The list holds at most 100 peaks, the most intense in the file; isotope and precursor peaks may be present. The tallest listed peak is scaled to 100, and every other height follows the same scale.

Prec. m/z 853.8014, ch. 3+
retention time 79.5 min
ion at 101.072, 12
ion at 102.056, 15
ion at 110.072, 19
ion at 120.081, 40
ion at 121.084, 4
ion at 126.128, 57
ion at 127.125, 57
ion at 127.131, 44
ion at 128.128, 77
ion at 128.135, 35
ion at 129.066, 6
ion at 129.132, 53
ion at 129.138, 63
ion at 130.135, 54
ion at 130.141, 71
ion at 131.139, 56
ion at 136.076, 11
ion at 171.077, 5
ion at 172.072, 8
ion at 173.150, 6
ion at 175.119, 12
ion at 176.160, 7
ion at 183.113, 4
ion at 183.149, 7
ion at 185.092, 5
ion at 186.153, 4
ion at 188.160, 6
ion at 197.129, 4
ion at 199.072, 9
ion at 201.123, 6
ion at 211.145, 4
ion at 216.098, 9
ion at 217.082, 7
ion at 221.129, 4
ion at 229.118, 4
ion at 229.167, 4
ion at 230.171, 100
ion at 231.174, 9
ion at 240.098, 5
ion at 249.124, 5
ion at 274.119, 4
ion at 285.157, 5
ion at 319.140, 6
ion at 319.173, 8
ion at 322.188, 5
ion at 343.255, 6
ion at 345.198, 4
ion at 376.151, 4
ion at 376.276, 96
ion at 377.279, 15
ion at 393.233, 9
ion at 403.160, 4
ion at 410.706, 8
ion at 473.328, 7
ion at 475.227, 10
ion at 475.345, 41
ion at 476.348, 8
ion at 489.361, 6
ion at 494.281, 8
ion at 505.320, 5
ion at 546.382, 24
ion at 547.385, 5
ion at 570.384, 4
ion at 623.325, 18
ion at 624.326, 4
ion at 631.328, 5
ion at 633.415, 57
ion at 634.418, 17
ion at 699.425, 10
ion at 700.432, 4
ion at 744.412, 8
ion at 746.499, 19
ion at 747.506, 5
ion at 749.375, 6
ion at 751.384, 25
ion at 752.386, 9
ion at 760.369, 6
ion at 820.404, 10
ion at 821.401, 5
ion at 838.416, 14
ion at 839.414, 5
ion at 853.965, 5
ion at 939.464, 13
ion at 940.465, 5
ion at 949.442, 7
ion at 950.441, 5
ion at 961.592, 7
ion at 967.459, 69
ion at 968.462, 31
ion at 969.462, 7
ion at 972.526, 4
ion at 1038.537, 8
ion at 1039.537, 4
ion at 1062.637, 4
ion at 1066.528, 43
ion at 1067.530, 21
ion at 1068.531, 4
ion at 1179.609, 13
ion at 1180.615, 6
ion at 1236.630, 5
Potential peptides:
1. [TMT6plex]-YTEQSEVIGNFTSQLSAVK[TMT6plex]: near certain
Elemental formula: C108[13C]8H185N25[15N]2O37
Backbone bonds with an ion: 16 of 18
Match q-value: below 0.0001
Source protein: CAP-Gly domain-containing linker protein 1 (Clip1, Q922J3)
Location: 705-723
Order taken from the database: N10-F11, S13-Q14
What each peak is: 101.072 -> immonium Q | 102.056 -> immonium E | 120.081 -> immonium F | 121.084 -> immonium F M+1 | 126.128 -> reporter ion | 127.125 -> reporter ion | 127.131 -> reporter ion | 128.128 -> reporter ion | 128.135 -> reporter ion | 129.132 -> reporter ion | 129.138 -> reporter ion | 130.135 -> reporter ion | 130.141 -> reporter ion | 131.139 -> reporter ion | 136.076 -> immonium Y | 172.072 -> internal GN | 183.113 -> internal LS-H2O | 199.072 -> internal SE-H2O | 201.123 -> internal LS | 216.098 -> internal QS | 217.082 -> internal SE | 221.129 -> internal FT-CO | 229.118 -> internal EV | 230.171 -> tag ion | 231.174 -> tag ion M+1 | 249.124 -> internal FT | 285.157 -> internal IGN | 319.140 -> internal GNF | 376.276 -> y_1 | 377.279 -> y_1 M+1 | 393.233 -> b_1 | 475.345 -> y_2 | 476.348 -> y_2 M+1 | 494.281 -> b_2 | 546.382 -> y_3 | 547.385 -> y_3 M+1 | 623.325 -> b_3 | 624.326 -> b_3 M+1 | 633.415 -> y_4 | 634.418 -> y_4 M+1 | 746.499 -> y_5 | 747.506 -> y_5 M+1 | 751.384 -> b_4 | 752.386 -> b_4 M+1 | 820.404 -> b_5-H2O | 821.401 -> b_5-H2O M+1 | 838.416 -> b_5 | 839.414 -> b_5 M+1 | 939.464 -> a_6 | 940.465 -> a_6 M+1 | 949.442 -> b_6-H2O | 950.441 -> b_6-H2O M+1 | 961.592 -> y_7 | 967.459 -> b_6 | 968.462 -> b_6 M+1 | 969.462 -> b_6 M+2 | 1038.537 -> a_7 | 1039.537 -> a_7 M+1 | 1062.637 -> y_8 | 1066.528 -> b_7 | 1067.530 -> b_7 M+1 | 1068.531 -> b_7 M+2 | 1179.609 -> b_8 | 1180.615 -> b_8 M+1 | 1236.630 -> b_9

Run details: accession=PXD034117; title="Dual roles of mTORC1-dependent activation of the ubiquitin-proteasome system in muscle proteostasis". The sample originates from Mus musculus. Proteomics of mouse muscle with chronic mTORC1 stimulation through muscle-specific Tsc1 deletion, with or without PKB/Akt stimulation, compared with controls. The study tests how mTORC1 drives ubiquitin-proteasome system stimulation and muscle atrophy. Conditions of this sample: material: skeletal muscle. Proteolysis: trypsin. Acquired on Q Exactive HF.